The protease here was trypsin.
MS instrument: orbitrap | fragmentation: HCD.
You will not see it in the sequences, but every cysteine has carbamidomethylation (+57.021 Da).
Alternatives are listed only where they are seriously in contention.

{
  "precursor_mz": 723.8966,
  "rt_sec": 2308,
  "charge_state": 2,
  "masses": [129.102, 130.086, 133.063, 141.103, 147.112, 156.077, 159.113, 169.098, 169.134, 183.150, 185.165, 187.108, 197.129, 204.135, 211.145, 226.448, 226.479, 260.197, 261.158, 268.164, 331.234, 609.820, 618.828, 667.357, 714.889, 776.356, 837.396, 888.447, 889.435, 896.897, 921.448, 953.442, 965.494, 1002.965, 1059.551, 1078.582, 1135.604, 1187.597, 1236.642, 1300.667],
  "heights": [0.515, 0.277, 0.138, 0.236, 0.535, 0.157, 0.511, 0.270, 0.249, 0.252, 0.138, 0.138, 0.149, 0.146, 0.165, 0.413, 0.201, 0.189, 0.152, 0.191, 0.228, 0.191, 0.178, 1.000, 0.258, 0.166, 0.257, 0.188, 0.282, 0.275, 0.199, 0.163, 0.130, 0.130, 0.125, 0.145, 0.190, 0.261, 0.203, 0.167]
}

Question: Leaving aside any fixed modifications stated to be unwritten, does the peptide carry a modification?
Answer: No modifications to list.

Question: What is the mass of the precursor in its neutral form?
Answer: In daltons, 1445.779, from (m/z − 1.00728) × 2.

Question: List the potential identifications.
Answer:
#1 LPTGLKDEFDALK (99%)

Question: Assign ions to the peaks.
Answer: 129.102 y1-H2O; 130.086 y1-NH3; 147.112 y1; 183.150 a2; 211.145 b2; 260.197 y2; 331.234 y3; 609.820 y11-H2O++; 618.828 y11++; 667.357 y12++; 714.889 prec-H2O++; 837.396 y7; 965.494 y8; 1078.582 y9; 1135.604 y10; 1187.597 b11; 1236.642 y11; 1300.667 b12

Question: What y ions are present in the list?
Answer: y1, y2, y3, y7, y8, y9, y10, y11 and y12.

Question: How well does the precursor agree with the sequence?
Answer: m/z (calc) = 723.8956; error = +1.4 ppm.

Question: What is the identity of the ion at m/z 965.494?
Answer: m/z 965.494 corresponds to y8, i.e. the last 8 residues (KDEFDALK), charge 1+.

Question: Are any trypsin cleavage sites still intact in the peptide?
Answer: 1 skipped, after K6.